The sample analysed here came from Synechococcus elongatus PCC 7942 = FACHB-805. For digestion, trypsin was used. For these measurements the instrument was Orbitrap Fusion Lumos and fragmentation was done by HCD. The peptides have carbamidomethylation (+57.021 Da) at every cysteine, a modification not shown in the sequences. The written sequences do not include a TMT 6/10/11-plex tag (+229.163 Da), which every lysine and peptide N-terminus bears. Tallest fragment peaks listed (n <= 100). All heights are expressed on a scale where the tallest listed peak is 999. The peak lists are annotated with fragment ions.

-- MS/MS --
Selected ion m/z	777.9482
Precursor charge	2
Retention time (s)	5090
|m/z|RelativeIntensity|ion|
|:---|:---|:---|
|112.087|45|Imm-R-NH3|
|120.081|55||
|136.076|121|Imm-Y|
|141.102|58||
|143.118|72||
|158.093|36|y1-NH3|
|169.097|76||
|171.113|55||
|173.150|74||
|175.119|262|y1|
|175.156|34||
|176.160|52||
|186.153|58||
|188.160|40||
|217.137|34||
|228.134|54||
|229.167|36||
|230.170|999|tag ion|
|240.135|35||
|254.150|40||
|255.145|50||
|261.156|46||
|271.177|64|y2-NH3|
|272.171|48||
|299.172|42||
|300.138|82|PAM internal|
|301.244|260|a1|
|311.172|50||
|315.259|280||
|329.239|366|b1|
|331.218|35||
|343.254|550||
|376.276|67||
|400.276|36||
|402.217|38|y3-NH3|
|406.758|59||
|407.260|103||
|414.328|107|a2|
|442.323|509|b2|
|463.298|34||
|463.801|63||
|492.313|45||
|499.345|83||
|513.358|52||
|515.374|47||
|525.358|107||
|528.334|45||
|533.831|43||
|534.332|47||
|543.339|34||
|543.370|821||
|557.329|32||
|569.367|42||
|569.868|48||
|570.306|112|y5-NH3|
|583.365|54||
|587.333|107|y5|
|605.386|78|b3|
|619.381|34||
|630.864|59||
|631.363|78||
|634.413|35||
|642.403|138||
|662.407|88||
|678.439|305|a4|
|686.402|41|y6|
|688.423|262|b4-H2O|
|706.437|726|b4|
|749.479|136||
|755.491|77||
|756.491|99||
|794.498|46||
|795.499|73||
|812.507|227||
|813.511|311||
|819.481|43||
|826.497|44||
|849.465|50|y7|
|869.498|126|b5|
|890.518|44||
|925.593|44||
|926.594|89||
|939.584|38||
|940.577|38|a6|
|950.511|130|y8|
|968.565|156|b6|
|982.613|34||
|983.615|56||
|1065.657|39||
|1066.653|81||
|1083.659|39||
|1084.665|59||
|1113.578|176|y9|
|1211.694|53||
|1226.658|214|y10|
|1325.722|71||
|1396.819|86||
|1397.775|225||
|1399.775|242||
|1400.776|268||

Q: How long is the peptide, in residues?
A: Residue count: 11.

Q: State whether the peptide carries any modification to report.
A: Modifications to report: none.

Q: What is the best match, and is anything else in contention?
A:
#1 VIYTYVPAMIR, probability 99%

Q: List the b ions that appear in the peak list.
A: b1, b2, b3, b4, b5 and b6.

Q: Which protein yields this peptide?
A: Circularly permuted ATP-grasp type 2 domain-containing protein (Synpcc7942_1032, Q31PF7), residues 325 to 335 (other genes whose proteins hold it: 1).